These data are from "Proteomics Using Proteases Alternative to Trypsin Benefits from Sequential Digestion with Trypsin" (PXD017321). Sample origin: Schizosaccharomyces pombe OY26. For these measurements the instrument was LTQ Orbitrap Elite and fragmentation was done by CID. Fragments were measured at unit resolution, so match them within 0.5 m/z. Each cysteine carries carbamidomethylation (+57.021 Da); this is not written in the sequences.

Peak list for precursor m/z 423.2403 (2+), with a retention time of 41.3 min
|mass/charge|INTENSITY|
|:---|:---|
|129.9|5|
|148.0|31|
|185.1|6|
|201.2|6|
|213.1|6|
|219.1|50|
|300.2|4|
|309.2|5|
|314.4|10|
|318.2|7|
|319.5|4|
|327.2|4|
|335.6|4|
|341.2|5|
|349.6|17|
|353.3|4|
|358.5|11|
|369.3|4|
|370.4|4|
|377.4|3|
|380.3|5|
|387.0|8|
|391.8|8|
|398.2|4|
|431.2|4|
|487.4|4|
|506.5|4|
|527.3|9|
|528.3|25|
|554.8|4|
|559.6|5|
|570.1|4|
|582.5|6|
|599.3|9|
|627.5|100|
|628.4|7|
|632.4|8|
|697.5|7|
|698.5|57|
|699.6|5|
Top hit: KSAQLVAE, 0.99
Error: +0.7 ppm | Matched intensity: 65% | Bonds covered: 4 of 7 | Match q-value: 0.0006 | Protein's organism: Schizosaccharomyces pombe | Precursor neutral mass: 844.466 Da | Order not fixed by the main ion series: K1-Q4
Fragment assignments: 148.0 (y1); 201.2 (y2-H2O); 219.1 (y2); 300.2 (y3-H2O); 314.4 (b6²⁺); 318.2 (y3); 398.2 (b4-NH3); 431.2 (y4); 528.3 (b5); 627.5 (b6); 628.4 (b6 M+1); 698.5 (b7); 699.6 (b7 M+1)